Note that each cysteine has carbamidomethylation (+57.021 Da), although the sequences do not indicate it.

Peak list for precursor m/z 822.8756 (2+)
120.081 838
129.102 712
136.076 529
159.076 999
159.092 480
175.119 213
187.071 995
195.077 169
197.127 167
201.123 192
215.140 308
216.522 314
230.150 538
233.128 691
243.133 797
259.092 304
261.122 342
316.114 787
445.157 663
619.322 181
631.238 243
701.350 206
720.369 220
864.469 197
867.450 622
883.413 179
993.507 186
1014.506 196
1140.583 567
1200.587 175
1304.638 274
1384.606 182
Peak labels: 619.32 is y(5) | 720.37 is y(6) +T | 867.45 is y(7) +F | 1014.51 is y(8) +F | 1200.59 is y(9) +W | 187.07 is b(2) +DA | 316.11 is b(3) +E | 445.16 is b(4) +E | 631.24 is b(5) +W | 1384.61 is b(11) | 243.13 is y(2)-H2O | 159.08 is a(2) | 230.15 is int. TK | 259.09 is int. EE | 120.08 is immonium F | 159.09 is immonium W
Putative peptide: DAEEWFFTKTEEL, 99%
PTMs: none | Formula: C76H105N15O26 | Matched intensity: 61% | Backbone bonds with an ion: 8 of 12 | Neutral mass: 1643.737 Da | Specificity: one end was not made by the enzyme

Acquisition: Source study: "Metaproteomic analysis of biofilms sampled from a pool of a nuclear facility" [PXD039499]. Biofilms were scraped from the walls of a nuclear facility storage pool at four locations. Each sample was analysed once by metaproteomics to identify taxa and compare the functions of the two main genera. Proteolysis: trypsin. Instrument used: Q Exactive HF.